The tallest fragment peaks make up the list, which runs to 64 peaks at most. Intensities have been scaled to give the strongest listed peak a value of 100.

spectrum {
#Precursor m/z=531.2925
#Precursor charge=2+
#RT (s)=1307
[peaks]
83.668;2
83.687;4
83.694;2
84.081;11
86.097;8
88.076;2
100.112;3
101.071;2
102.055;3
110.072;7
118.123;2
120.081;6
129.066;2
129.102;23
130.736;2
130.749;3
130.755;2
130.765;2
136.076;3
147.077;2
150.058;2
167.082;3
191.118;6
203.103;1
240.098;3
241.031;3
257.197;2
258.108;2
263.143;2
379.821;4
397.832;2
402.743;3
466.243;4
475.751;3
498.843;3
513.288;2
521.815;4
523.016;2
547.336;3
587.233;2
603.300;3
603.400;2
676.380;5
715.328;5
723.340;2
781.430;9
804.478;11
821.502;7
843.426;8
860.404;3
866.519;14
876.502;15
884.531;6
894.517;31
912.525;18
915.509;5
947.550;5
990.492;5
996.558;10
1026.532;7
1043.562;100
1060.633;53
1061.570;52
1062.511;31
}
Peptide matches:
* EQKERKIM (99%)
Formula: C44H80N14O14S; Precursor mass error: +0.5 ppm; Intensity explained: 32%; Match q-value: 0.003; Species: Homo sapiens; Neutral mass: 1060.570 Da; Order not fixed by the main ion series: E1-Q2, R5-K6
Fragment ions: immonium K-NH3 (84.081) | immonium L/I (86.097) | immonium Q (101.071) | a1 (102.055) | y1 (150.058) | b2-H2O (240.098) | b2 (258.108) | y2 (263.143) | y6^2 (402.743) | y4 (547.336) | y5 (676.380) | b6-H2O (781.430) | y6 (804.478) | a7 (884.531) | b7-H2O (894.517) | b7 (912.525) | y7-NH3 (915.509) | precursor (1061.570)

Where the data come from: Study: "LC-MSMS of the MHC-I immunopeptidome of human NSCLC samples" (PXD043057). Taxonomy: Homo sapiens. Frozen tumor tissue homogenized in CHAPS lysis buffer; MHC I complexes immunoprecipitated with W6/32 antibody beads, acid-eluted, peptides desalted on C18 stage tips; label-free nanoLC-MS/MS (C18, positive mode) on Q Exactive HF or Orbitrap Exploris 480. Experimental condition: material: lung tumor tissue; clinical group: non-small cell lung carcinoma; extract: MHC class I immunoprecipitation (W6/32), eluted peptides. The analysis was done without digesting the sample with a protease.